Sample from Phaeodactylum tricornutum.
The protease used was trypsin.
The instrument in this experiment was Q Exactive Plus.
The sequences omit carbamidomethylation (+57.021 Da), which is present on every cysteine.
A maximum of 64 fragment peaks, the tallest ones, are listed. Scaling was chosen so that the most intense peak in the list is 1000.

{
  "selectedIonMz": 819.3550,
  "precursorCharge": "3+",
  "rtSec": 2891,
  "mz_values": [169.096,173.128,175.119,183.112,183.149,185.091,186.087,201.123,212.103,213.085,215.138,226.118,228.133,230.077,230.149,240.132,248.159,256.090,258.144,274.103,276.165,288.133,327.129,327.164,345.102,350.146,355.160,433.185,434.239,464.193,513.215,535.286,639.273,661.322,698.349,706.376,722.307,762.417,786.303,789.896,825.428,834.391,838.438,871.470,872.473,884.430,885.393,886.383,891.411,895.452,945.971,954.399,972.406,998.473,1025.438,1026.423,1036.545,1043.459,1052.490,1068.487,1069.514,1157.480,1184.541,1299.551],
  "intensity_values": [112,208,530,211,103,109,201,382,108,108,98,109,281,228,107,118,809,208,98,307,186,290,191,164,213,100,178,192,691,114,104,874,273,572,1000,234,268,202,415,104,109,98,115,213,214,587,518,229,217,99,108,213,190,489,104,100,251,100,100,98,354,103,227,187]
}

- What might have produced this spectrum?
  GDTVEHM[Oxidation]VSANDDANWYTWTK (high)

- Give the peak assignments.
  698.349 = y5; 535.286 = y4; 248.159 = y2; 434.239 = y3; 884.430 = y6; 998.473 = y7; 786.303 = b7; 201.123 = internal TV; 1069.514 = y8; 274.103 = b3; 288.133 = internal TW; 639.273 = b6; 722.307 = b7-CH4SO; 230.077 = internal ND; 1184.541 = y9; 954.399 = b9-H2O; 345.102 = internal NDD; 183.112 = internal TV-H2O; 173.128 = internal TV-CO; 256.090 = b3-H2O; 186.087 = internal AN; 972.406 = b9; 1299.551 = y10; 355.160 = b4-H2O; 240.132 = internal VSA-H2O; 464.193 = internal NWY; 230.149 = y2-H2O; 1025.438 = b10-H2O; 513.215 = b10-H2O++; 1157.480 = b11; 1052.490 = y8-NH3; 1043.459 = b10; 258.144 = internal VSA